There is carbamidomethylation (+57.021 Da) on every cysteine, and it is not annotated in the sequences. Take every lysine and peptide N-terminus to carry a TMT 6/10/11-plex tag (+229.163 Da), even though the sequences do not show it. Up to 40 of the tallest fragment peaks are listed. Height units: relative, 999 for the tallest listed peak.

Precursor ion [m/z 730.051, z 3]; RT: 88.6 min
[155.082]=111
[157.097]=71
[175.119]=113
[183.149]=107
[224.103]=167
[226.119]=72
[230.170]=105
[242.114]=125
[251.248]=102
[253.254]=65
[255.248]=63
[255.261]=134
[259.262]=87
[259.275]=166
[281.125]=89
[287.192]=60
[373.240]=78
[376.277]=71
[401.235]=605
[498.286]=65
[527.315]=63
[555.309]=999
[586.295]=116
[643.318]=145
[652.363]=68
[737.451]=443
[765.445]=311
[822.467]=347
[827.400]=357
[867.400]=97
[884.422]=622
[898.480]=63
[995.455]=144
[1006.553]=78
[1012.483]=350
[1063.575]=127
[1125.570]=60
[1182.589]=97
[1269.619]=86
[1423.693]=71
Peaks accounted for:
| m/z | ion |
|---|---|
| 175.119 | y1 +R |
| 586.295 | y5 |
| 643.318 | y6 +G |
| 827.400 | y8 +PS |
| 884.422 | y9 +G |
| 1012.483 | y10 +Q |
| 1125.570 | y11 +I |
| 1182.589 | y12 +G |
| 1269.619 | y13 +S |
| 1423.693 | y15 +GP |
| 287.192 | b1 +G |
| 401.235 | b2 +N |
| 498.286 | b3 +P |
| 555.309 | b4 +G |
| 652.363 | b5 +P |
| 765.445 | b6 +I |
| 822.467 | b7 +G |
| 1006.553 | b9 +PS |
| 1063.575 | b10 +G |
| 867.400 | y9-NH3 |
| 995.455 | y10-NH3 |
| 373.240 | a2 |
| 527.315 | a4 |
| 737.451 | a6 |
| 155.082 | int PG |
| 224.103 | int GPS-H2O |
| 226.119 | int PQ |
| 242.114 | int GPS |
| 230.170 | intact tag |
Potential peptides:
#1 GNPGPIGPSGIQGPSGPQGER, probability 99%
PTMs: only the fixed ones
Calculated monoisotopic mass: 2187.1235 Da
Matched intensity: 86%
Measured neutral mass: 2187.131 Da

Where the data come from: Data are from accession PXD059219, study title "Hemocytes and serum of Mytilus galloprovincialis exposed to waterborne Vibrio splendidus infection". Origin (species): Mytilus galloprovincialis. Mediterranean mussels were challenged with waterborne Vibrio splendidus for 24 hours and hemolymph proteomes were compared with unchallenged controls. Hemocytes and serum were analysed separately, each as a TMT 10-plex of 5 control and 5 infected pools, fractionated into 8 high-pH fractions. The protein sample was treated with trypsin for digestion. MS instrument: LTQ Orbitrap Elite.